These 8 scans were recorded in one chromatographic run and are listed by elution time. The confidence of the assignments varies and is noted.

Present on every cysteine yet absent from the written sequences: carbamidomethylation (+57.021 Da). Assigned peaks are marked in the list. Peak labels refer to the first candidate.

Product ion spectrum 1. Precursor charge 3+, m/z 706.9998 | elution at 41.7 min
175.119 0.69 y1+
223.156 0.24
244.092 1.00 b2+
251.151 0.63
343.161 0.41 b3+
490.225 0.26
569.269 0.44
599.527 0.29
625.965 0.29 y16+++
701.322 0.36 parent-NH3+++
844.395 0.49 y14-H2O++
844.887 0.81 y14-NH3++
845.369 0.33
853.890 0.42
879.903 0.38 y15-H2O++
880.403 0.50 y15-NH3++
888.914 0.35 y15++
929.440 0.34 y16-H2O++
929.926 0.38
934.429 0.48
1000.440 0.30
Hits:
- NEVAPSAAERDEQERFDR	tentative, 60%

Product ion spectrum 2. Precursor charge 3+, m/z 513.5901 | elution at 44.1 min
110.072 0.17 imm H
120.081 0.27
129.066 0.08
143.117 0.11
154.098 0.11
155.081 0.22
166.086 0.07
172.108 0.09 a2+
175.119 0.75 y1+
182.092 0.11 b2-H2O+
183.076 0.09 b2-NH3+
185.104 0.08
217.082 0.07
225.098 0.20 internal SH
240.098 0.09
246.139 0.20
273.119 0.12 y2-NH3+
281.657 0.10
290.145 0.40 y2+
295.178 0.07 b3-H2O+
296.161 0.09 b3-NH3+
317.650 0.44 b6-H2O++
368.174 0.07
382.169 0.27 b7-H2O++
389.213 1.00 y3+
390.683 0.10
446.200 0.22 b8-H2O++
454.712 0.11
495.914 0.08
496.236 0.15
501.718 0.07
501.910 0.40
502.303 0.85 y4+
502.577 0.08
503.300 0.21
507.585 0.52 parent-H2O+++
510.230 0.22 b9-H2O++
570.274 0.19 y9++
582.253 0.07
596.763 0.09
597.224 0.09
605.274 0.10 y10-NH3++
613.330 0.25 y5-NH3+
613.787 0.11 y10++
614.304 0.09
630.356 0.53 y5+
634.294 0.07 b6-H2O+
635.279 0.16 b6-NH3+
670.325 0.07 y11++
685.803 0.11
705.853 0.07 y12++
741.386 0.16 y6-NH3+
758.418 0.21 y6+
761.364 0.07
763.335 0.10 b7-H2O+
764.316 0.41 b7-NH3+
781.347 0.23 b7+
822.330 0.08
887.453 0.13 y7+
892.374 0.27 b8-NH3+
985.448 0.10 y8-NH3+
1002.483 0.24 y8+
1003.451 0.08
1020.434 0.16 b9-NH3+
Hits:
- QALSHDEQQLVDR	firm, 99%
Intensity explained: 73%
Order not fixed by the main ion series: none

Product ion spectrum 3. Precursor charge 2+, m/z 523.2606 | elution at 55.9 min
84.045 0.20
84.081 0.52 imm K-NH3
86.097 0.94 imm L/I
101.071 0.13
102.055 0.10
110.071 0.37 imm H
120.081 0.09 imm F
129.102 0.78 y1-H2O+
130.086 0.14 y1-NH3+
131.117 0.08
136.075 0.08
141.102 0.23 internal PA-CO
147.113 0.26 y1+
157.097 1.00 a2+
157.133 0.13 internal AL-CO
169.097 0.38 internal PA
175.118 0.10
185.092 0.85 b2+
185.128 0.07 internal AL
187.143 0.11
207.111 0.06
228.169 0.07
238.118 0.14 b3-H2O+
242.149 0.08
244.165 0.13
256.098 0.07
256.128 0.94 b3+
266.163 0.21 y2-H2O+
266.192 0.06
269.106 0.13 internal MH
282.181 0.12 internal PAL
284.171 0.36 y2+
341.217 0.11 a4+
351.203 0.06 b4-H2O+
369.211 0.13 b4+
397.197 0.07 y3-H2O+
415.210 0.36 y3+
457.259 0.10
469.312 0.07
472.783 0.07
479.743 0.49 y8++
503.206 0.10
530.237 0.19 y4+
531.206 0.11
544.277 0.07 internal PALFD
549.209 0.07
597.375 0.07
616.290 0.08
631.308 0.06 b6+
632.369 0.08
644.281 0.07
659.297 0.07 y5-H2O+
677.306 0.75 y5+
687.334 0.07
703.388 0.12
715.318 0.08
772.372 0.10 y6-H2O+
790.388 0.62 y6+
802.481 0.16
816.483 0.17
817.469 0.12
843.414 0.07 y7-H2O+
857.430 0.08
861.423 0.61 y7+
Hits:
- SPALFDMHK	firm, 99%
Intensity explained: 80%
Order not fixed by the main ion series: none

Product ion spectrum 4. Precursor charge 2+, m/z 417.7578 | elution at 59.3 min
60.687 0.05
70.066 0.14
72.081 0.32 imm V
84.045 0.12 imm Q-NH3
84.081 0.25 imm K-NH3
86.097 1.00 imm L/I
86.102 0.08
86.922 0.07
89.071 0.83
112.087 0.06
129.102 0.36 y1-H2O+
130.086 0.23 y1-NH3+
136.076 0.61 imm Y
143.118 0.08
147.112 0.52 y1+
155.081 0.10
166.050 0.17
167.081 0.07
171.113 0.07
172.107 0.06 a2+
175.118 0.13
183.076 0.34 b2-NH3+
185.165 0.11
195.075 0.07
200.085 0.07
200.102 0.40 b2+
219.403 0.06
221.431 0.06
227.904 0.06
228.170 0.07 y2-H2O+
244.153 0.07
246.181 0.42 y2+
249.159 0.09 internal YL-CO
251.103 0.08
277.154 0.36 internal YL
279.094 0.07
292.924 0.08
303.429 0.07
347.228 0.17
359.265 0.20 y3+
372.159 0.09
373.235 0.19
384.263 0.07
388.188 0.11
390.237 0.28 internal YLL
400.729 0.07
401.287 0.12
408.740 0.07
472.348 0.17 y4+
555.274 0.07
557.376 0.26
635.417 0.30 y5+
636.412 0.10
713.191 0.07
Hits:
- AQYLLVK	firm, 99%
Intensity explained: 60%
Order not fixed by the main ion series: A1-Q2

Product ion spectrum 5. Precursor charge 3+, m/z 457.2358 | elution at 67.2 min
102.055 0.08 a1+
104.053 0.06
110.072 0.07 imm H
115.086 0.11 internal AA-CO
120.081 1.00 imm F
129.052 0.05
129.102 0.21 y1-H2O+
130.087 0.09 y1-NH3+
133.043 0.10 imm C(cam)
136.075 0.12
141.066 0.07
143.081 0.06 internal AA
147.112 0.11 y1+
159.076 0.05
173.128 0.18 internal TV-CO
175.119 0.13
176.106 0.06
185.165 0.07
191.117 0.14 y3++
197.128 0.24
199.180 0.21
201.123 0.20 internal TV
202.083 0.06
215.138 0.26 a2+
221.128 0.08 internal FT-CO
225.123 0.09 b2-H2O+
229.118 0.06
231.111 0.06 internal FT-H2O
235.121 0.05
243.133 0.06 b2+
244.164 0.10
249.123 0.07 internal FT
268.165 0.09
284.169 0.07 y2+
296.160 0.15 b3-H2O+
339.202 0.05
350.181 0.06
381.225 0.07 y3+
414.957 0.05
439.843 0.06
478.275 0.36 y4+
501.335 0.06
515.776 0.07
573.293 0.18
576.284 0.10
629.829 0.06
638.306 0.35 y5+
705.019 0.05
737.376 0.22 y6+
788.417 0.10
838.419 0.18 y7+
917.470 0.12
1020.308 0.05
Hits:
- ELAAFTVCPPHK	firm, 99%
Intensity explained: 65%
Order not fixed by the main ion series: E1-L2, A3-F5

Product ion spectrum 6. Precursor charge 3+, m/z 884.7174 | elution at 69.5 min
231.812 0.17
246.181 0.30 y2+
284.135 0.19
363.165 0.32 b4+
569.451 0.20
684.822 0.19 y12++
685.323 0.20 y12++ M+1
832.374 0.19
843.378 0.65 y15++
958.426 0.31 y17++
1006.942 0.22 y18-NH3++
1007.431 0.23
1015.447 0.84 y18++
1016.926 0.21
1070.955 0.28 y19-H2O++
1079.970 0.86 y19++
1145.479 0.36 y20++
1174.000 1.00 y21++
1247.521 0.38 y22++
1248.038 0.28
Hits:
- SAFGMENTESTESRSDQESFGEVK	good, 90%
Intensity explained: 80%
Order not fixed by the main ion series: S1-A2, T8-E9, S10-E12, S13-E22, V23-K24

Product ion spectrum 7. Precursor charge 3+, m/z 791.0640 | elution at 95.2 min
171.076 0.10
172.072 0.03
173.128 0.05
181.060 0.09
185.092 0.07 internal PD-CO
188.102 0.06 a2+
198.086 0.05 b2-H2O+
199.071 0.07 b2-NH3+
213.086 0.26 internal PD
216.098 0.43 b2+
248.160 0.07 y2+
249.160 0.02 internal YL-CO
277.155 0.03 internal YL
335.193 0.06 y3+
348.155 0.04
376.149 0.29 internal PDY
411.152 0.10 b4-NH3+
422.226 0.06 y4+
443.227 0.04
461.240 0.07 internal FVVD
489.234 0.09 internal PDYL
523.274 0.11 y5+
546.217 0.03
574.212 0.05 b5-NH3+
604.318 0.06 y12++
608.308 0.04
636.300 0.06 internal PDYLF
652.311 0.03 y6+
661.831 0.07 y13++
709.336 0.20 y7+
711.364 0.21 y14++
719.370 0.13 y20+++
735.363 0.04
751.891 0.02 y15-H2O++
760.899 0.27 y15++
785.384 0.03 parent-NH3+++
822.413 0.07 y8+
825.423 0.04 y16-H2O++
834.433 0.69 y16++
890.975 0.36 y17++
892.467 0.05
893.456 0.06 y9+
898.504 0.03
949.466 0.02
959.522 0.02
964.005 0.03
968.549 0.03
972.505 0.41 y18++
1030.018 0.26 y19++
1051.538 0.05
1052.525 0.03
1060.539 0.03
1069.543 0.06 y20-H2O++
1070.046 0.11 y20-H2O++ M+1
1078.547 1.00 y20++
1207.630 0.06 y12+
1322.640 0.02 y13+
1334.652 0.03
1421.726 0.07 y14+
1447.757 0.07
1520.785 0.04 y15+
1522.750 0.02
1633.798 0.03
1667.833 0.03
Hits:
- TNPDYLFVVDRGTAIGETSSTK	firm, 99%
Intensity explained: 87%
Order not fixed by the main ion series: T1-N2, R11-T13, T21-K22

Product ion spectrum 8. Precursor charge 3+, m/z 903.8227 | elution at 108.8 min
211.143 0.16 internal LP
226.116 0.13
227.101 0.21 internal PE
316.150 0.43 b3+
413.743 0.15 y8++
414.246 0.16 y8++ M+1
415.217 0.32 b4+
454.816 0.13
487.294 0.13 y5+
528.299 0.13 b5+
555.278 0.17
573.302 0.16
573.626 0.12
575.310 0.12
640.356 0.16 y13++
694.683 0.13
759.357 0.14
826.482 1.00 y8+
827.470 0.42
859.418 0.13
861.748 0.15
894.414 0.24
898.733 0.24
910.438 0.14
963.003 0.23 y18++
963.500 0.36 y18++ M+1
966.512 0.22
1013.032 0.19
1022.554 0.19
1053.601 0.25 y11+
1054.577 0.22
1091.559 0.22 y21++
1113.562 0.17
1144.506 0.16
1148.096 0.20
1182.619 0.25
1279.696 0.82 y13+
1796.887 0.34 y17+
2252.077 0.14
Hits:
- SDIVISAVKPEQYPEGGLPEIALAGR	good, 90%
Intensity explained: 55%
Order not fixed by the main ion series: S1-I3, S6-V8, P10-Y13, P14-E15, G16-L18, P19-I21, A22-R26

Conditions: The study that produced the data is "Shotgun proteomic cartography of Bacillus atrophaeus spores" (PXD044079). Organism(s): Bacillus atrophaeus ATCC 9372. Sample details: strain: ATCC 9372; material: spores; extract: SDS-PAGE single band, trypsin digest. Enzyme used for proteolysis: trypsin. Instrument: Q Exactive HF.